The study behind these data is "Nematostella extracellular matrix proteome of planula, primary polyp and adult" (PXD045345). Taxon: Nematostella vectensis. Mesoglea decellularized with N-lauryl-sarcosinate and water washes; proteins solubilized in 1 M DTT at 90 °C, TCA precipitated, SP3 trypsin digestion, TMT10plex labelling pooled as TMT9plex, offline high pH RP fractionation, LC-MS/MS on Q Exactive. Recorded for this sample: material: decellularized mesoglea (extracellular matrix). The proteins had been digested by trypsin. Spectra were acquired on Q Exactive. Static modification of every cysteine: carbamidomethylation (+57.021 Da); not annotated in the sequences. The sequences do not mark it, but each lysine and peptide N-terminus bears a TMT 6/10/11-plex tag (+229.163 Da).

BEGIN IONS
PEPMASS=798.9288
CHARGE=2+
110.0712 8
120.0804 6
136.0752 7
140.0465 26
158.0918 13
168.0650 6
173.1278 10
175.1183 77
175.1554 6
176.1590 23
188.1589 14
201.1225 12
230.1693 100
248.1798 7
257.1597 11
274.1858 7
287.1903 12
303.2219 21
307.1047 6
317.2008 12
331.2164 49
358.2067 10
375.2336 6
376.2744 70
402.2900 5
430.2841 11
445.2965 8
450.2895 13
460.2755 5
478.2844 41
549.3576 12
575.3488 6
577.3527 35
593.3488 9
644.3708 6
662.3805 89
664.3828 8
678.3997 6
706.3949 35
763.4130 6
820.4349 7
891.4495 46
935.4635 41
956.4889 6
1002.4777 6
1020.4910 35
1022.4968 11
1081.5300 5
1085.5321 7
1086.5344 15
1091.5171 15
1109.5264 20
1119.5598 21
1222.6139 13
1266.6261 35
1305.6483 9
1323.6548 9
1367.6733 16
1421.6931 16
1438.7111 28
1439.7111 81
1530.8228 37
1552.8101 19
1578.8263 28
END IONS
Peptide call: TFVEGGDSSLTVR
Reliability: very high
Mass error: +4.5 ppm
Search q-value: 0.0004
Protein: acid phosphatase (NEMVEDRAFT_v1g201833, A7RTB2)
Position in protein: 62-74
Neutral mass: 1595.843 Da
Order not shown by the fragments: none
Peaks accounted for: 230.1693 is intact tag; 662.3805 is y6; 175.1183 is y1; 331.2164 is b1; 891.4495 is y9; 935.4635 is b7; 478.2844 is b2; 1020.4910 is y10; 1266.6261 is y12; 706.3949 is b4; 577.3527 is b3; 303.2219 is a1; 1119.5598 is y11; 1109.5264 is b9; 1091.5171 is b9-H2O; 450.2895 is a2; 158.0918 is y1-NH3; 1222.6139 is b10; 549.3576 is a3; 201.1225 is internal SL; 257.1597 is y2-NH3; 1022.4968 is b8; 173.1278 is internal SL-CO; 358.2067 is y3-NH3; 1305.6483 is b11-H2O; 1323.6548 is b11; 274.1858 is y2; 820.4349 is b6; 575.3488 is y5; 763.4130 is b5; 644.3708 is y6-H2O; 375.2336 is y3; 120.0804 is imm F; 678.3997 is a4; 1002.4777 is y10-H2O; 1081.5300 is a9; 460.2755 is b2-H2O